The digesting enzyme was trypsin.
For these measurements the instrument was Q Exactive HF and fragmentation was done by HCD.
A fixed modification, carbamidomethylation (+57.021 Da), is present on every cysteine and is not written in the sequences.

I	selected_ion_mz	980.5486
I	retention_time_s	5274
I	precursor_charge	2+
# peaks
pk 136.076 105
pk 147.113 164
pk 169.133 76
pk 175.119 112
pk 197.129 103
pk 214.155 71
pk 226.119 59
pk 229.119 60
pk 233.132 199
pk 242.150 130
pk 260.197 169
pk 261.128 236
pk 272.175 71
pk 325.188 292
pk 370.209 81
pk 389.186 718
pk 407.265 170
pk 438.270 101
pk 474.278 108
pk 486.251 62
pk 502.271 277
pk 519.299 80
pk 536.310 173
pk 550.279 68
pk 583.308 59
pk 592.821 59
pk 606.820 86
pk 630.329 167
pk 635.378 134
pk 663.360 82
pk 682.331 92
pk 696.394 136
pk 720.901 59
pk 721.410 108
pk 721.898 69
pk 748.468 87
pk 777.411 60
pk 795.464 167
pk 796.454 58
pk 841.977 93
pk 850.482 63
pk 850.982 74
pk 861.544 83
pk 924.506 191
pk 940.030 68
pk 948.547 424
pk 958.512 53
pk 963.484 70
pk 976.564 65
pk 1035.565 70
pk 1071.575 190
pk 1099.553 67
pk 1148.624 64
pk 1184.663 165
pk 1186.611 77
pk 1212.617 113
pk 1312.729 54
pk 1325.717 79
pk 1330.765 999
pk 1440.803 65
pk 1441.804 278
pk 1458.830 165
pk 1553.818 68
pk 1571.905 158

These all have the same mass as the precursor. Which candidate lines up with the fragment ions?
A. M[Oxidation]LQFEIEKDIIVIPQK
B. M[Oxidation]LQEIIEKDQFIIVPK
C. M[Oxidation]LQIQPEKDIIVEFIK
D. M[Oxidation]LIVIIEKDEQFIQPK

C, M[Oxidation]LQIQPEKDIIVEFIK.

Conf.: near certain
Peak annotations: 1330.765 is y11; 389.186 is b3; 948.547 is prec-CH4SO++; 325.188 is b3-CH4SO; 1441.804 is y12-NH3; 502.271 is b4; 261.128 is b2; 233.132 is a2; 536.310 is y4; 407.265 is y3; 260.197 is y2; 630.329 is b5; 1458.830 is y12; 147.113 is y1; 1571.905 is y13; 696.394 is internal-PEKDII; 635.378 is y5; 242.150 is internal-LQ; 1212.617 is b10; 721.410 is y12-NH3++; 474.278 is a4; 197.129 is b2-CH4SO; 438.270 is b4-CH4SO; 841.977 is y14-NH3++; 748.468 is y6; 606.820 is b10++; 861.544 is y7; 663.360 is b11++; 370.209 is internal-QIQ; 1325.717 is b11; 850.982 is y14++ M+1; 214.155 is internal-LQ-CO; 550.279 is b9++; 1553.818 is b13; 1099.553 is b9; 1440.803 is y12-H2O; 976.564 is y8; 850.482 is y14++; 777.411 is b13++; 229.119 is internal-DI; 226.119 is internal-QP; 720.901 is y12-H2O++; 583.308 is internal-PEKDI